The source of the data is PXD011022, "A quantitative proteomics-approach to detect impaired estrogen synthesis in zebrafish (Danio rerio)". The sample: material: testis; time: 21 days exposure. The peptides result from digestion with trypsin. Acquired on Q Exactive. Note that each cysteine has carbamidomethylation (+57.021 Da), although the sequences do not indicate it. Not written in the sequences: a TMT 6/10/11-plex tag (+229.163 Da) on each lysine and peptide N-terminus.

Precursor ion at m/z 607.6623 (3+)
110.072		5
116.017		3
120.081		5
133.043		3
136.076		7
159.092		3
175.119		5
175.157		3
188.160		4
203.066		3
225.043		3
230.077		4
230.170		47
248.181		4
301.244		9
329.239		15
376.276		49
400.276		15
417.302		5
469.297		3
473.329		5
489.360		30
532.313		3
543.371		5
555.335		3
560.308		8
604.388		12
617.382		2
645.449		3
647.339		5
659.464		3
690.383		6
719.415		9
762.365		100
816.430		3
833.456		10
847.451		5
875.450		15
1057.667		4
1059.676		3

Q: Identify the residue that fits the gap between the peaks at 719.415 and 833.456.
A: The gap equals 114.041 and corresponds to asparagine (N), which has a residue mass of 114.043.

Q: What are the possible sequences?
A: VACSDLLNDDLK [firm]

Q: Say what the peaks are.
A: immonium C(cam) at 133.04 | int SD at 203.07 | int ND at 230.08 | tag ion at 230.17 | a(1) at 301.24 | b(1) at 329.24 | y(1) at 376.28 | b(2) at 400.28 | y(2) at 489.36 | a(3) at 532.31 | b(3) at 560.31 | y(3) at 604.39 | b(4) at 647.34 | y(4) at 719.42 | b(5) at 762.37 | y(5)-NH3 at 816.43 | y(5) at 833.46 | a(6) at 847.45 | b(6) at 875.45